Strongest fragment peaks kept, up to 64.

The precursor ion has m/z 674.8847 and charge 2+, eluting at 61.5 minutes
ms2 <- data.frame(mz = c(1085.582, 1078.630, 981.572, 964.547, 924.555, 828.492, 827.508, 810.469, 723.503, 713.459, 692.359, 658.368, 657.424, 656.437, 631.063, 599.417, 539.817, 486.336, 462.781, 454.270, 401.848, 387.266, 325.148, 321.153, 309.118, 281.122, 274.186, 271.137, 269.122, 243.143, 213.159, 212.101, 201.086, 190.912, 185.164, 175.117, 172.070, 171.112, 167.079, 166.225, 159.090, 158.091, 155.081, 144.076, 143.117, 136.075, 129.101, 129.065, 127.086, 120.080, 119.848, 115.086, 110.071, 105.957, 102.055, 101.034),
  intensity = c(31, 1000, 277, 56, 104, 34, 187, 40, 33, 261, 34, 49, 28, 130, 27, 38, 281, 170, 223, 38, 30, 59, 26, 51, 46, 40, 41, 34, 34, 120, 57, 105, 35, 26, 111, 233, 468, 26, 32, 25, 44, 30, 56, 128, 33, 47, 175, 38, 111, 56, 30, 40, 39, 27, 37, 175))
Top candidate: [+43.0058]-GAVPGPNGGLVLVR (prob. 85%)
Molecular formula: C59H101N19O17
Monoisotopic mass: 1347.7623 Da
Mass error: -5.5 ppm
Share of listed intensity explained: 81%
From protein: Large ribosomal subunit protein uL3 (rplC, Q9L0E0)
Measured neutral mass: 1347.755 Da
Residues whose order the peaks leave open: none
Interpreted peaks:
b1 101.034
int(PG-CO) 127.086
int(AV-CO) 143.117
a2 144.076
int(PG) 155.081
y1-NH3 158.091
int(AV) 171.112
b2 172.070
y1 175.117
int(LV-CO) 185.164
int(PN) 212.101
int(LV) 213.159
a3 243.143
int(GPN) 269.122
b3 271.137
y2 274.186
y3 387.266
y9-NH3++ 454.270
y9++ 462.781
y4 486.336
y11++ 539.817
y5 599.417
y6 656.437
y7 713.459
y8-NH3 810.469
y8 827.508
y9 924.555
y10-NH3 964.547
y10 981.572
y11 1078.630

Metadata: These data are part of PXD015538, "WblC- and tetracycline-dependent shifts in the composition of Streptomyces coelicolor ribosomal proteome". Source species: Streptomyces coelicolor A3(2). The study tests whether the antibiotic-responsive transcription factor WblC (WhiB7) changes the protein composition of ribosomes during tetracycline stress in Streptomyces coelicolor. 70S ribosome fractions from untreated wild type, tetracycline-treated wild type and tetracycline-treated ΔwblC cells were compared by label-free quantitative proteomics. YEME cultures treated with 0.25 µg/ml tetracycline for 2 h; 70S ribosomes purified by sucrose gradient, urea denatured, reduced, alkylated, trypsin digested, C18 cleaned; nanoLC C18 100 min gradient, Q Exactive HCD, label-free quantification in MaxQuant. Recorded for this sample: strain: A3(2); material: 70S ribosome fraction; genotype: wild type; treatment: untreated. Protein cleavage by trypsin. Note that the data were acquired on Q Exactive with HCD fragmentation.